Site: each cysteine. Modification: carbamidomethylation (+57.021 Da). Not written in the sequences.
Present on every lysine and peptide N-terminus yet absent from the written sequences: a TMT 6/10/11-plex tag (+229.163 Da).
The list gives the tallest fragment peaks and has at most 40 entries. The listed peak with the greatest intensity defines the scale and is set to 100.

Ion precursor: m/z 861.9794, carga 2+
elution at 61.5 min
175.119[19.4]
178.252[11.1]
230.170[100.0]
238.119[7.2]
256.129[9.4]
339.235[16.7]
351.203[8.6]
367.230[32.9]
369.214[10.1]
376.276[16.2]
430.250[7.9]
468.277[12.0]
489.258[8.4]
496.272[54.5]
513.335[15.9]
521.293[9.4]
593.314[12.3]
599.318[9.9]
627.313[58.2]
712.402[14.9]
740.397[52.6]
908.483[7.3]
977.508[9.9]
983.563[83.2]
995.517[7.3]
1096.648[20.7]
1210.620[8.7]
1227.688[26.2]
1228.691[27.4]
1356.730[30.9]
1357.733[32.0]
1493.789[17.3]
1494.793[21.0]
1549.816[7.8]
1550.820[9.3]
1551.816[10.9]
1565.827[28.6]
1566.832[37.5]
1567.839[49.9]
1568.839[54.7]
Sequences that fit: {"HEMLPASLIQAQR": 0.99}
Mods: only the fixed ones | Molecular formula: C72[13C]4H128N21[15N]O21S | Monoisotopic mass: 1721.9450 Da | Matched intensity: 67% | Bonds covered: 7 of 12 | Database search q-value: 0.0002 | Protein: 6-phosphogluconate dehydrogenase, decarboxylating (PGD, P52209) | Species: Homo sapiens | Order not shown by the fragments: P5-A6, L8-Q12
Peak identities:
mz,ion
175.12,y1
230.17,intact tag
238.12,int. PAS-H2O
256.13,int. PAS
339.24,a1
367.23,b1
369.21,int. LPAS
468.28,a2
489.26,b7-H2O²⁺
496.27,b2
599.32,a3
627.31,b3
712.40,a4
740.40,b4
908.48,b6
977.51,b7-H2O
983.56,y9
995.52,b7
1096.65,y10
1227.69,y11
1228.69,y11 isotope
1356.73,y12
1357.73,y12 isotope

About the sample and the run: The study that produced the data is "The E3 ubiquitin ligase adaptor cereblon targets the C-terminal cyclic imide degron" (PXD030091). The study covers Homo sapiens and Bos taurus. The proteins had been digested by trypsin. Spectra were acquired by HCD fragmentation; the instrument was Orbitrap Fusion Lumos.